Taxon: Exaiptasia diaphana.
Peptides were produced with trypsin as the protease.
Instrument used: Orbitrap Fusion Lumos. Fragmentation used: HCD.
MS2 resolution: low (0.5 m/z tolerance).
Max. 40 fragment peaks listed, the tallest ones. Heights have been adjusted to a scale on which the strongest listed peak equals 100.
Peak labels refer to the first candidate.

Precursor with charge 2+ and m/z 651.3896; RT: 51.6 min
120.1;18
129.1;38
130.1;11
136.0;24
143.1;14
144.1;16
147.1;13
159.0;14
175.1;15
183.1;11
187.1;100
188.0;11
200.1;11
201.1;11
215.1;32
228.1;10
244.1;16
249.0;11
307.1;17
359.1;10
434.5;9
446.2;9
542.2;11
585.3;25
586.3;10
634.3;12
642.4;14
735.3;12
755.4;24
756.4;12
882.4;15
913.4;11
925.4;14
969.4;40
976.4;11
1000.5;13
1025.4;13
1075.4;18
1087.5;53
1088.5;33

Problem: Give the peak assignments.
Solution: 147.1 y1; 446.2 y4; 755.4 y7; 913.4 y9; 1000.5 y10; 1087.5 y11; 215.1 b2; 129.1 y1-18; 228.1 y2-18; 542.2 y5-17; 187.1 a2; 642.4 p-18^2; 756.4 y7 isotope; 1088.5 y11 isotope

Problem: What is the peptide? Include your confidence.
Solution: TISSGTPVLVTVK
Est. probability: 0.99